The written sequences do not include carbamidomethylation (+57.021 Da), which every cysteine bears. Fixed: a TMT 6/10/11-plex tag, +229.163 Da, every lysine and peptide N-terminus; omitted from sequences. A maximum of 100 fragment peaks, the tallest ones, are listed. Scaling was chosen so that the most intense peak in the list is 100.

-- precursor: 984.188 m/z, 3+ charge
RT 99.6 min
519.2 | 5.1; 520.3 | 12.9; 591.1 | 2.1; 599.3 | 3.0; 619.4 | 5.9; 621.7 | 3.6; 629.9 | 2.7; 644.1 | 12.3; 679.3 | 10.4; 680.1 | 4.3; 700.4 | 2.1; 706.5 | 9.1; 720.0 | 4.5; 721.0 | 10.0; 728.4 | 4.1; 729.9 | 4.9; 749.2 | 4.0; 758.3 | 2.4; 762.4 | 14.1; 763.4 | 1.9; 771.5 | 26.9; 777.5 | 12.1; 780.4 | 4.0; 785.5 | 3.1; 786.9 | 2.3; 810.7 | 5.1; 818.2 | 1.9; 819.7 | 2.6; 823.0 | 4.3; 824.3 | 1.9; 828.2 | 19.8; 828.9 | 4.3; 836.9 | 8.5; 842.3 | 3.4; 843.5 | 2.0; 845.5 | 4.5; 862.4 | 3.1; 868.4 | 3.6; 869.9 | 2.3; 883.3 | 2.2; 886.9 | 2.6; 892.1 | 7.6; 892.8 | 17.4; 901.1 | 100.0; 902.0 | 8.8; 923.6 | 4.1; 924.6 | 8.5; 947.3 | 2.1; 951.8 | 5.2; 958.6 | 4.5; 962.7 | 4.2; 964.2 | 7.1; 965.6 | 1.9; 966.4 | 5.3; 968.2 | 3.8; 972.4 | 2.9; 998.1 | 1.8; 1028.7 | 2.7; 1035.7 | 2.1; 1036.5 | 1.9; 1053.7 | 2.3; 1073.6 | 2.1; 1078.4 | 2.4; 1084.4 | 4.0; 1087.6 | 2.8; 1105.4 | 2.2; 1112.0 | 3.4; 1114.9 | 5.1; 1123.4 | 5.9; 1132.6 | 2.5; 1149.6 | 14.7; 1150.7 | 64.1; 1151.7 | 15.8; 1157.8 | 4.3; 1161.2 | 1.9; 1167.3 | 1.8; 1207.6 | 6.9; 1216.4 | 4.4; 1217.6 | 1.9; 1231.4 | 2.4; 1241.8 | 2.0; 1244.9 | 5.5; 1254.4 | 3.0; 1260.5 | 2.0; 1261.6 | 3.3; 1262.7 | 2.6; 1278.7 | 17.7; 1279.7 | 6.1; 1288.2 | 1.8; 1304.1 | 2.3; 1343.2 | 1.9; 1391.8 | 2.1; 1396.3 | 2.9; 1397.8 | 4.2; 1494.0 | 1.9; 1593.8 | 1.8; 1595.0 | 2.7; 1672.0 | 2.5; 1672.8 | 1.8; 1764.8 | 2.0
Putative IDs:
1. DVFHNHGIHATTIQPEFASVGSK [99%]
Mods: only the fixed ones
Monoisotopic mass: 2949.5503 Da
Share of listed intensity explained: 61%
Cleavages seen: 14 of 22
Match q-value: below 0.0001
Protein's organism: Homo sapiens
Stretches of unproven order: D1-H4, N5-I8, G21-K23
What each peak is: 520.3 y3; 619.4 y4; 644.1 b9^2; 679.3 b10^2; 706.5 y5; 721.0 b11-18^2; 728.4 b4; 729.9 b11^2; 771.5 b12-18^2; 777.5 y6; 780.4 b12^2; 828.2 b13-18^2; 836.9 b13^2; 892.8 y15-18^2 or b14-17^2; 901.1 b14^2; 924.6 y7; 1053.7 y8; 1087.6 b17^2; 1149.6 b8; 1150.7 y9; 1151.7 y9 isotope; 1261.6 y10-17; 1262.7 y10-17 isotope; 1278.7 y10; 1279.7 y10 isotope; 1391.8 y11; 1593.8 y13

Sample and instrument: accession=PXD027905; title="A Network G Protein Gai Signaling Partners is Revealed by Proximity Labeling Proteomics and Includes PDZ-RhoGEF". The sample was obtained from Homo sapiens. Proteins were digested with trypsin. The instrument in this experiment was Orbitrap Fusion; ions were fragmented by CID. MS2 resolution: low (0.5 m/z tolerance).